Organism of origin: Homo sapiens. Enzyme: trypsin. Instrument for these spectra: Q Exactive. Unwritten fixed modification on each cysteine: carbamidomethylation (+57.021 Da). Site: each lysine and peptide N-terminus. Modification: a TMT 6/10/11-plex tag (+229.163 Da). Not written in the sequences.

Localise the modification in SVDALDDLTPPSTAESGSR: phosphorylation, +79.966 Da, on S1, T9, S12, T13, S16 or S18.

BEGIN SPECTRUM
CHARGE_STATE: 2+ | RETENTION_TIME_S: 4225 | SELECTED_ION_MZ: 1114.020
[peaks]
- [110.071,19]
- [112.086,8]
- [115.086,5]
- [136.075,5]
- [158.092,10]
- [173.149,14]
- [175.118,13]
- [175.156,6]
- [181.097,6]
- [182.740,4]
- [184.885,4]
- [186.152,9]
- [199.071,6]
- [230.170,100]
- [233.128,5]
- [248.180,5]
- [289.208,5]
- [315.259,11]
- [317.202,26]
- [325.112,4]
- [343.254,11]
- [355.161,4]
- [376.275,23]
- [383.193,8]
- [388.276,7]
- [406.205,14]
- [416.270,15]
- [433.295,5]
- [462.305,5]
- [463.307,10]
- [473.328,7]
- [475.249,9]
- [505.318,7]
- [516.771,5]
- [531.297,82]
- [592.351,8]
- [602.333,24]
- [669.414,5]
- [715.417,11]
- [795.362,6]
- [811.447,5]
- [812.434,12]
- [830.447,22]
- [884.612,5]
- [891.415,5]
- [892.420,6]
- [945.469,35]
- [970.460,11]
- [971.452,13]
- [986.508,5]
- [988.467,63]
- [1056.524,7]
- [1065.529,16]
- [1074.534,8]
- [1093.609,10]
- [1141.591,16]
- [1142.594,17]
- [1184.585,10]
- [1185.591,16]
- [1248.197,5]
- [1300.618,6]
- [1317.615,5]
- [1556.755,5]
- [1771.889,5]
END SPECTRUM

Result: site T9, SVDALDDLT(+79.97)PPSTAESGSR. On the basis of y9 at 891.415 and y10 at 988.467, the site that fits is T9, not S12. Localization to T9 is in line with y9 at 891.415 and y10 at 988.467; localization to T13 is not. The signal assigned to y4 at 406.205, y9 at 891.415 and y10 at 988.467 is compatible with T9 and not with S16.

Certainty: 0.99
Fragment matches:
- 112.086: immonium R-NH3
- 158.092: y1-NH3
- 175.118: y1
- 230.170: cleaved tag
- 289.208: a1
- 317.202: b1
- 383.193: internal-PPST
- 388.276: a2
- 406.205: y4
- 416.270: b2
- 531.297: b3
- 602.333: b4
- 715.417: b5
- 812.434: b6-H2O
- 830.447: b6
- 891.415: y9
- 945.469: b7
- 970.460: y10-H2O
- 988.467: y10
- 1141.591: b9-H3PO4
- 1142.594: b9-H3PO4 13C
- 1184.585: y12-H3PO4